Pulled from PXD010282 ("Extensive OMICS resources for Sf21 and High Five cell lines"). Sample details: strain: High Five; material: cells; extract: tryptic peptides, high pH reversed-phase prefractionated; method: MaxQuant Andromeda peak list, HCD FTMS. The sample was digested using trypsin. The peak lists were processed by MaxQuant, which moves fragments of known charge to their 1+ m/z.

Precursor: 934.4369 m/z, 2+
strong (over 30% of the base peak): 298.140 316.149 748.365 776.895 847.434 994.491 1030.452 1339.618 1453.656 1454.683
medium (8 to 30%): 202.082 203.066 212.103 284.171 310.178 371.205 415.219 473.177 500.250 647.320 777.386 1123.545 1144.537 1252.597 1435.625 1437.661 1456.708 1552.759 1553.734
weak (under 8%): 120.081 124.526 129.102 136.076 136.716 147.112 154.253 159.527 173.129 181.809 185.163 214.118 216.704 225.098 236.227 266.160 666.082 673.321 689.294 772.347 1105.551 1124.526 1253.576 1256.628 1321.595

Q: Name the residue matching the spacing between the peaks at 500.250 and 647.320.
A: The gap equals 147.070 and corresponds to phenylalanine (F), which has a residue mass of 147.068.

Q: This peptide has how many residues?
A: Peptide length = 16 residues.

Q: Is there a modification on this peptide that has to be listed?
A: Negative.

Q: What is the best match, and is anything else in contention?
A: {"DSLVNSEEFVTFESHK": 0.99}

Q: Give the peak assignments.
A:
147.112  y1 +K
284.171  y2 +H
371.205  y3 +S
500.250  y4 +E
647.320  y5 +F
748.365  y6 +T
847.434  y7 +V
994.491  y8 +F
1123.545  y9 +E
1252.597  y10 +E
1339.618  y11 +S
1453.656  y12 +N
1552.759  y13 +V
203.066  b2 +DS
316.149  b3 +L
415.219  b4 +V
129.102  y1-H2O
266.160  y2-H2O
1105.551  y9-H2O
1321.595  y11-H2O
1435.625  y12-H2O
298.140  b3-H2O
202.082  int NS
214.118  int VN
225.098  int SH
120.081  immonium F

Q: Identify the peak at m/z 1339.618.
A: You are looking at y11 at m/z 1339.618, which corresponds to the last 11 residues (SEEFVTFESHK), charge 1+.

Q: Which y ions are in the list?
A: y1, y2, y3, y4, y5, y6, y7, y8, y9, y10, y11, y12 and y13.

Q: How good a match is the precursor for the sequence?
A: From the calculated m/z, 934.4391, an error of -2.3 ppm follows.